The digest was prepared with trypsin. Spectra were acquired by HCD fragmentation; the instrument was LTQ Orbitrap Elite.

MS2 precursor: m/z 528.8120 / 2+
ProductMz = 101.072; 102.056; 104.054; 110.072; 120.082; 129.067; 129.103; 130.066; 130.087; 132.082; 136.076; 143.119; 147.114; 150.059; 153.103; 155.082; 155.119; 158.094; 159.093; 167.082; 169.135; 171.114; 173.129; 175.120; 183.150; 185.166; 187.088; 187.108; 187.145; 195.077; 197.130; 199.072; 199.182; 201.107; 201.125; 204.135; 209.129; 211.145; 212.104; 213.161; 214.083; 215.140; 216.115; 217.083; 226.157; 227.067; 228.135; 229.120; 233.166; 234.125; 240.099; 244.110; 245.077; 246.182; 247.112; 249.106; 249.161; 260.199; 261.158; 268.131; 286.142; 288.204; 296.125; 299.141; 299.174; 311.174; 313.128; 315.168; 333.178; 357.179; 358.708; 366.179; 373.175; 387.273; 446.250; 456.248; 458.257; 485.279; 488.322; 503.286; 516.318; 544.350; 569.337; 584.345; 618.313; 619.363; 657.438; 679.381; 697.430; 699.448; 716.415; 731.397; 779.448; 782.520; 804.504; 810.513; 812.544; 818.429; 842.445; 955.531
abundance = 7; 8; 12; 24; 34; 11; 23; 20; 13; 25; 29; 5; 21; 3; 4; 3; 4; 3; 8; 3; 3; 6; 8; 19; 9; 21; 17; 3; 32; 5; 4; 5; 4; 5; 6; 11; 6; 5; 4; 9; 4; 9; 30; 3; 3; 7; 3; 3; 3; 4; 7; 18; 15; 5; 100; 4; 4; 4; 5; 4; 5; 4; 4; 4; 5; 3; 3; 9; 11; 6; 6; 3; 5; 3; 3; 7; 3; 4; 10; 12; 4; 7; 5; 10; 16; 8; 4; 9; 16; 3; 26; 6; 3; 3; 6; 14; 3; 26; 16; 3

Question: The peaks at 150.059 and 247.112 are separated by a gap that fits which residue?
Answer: The interval measures 97.053 and matches proline (P), residue mass 97.053.

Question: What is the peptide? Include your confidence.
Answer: KPSTAVLLPM
Estimated confidence: 99%

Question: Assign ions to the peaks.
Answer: [(104.054, "immonium M"), (150.059, "y1"), (209.129, "b2-NH3"), (226.157, "b2"), (247.112, "y2"), (485.279, "b5"), (584.345, "b6"), (697.430, "b7"), (782.520, "a8"), (810.513, "b8")]

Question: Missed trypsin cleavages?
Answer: No missed cleavages.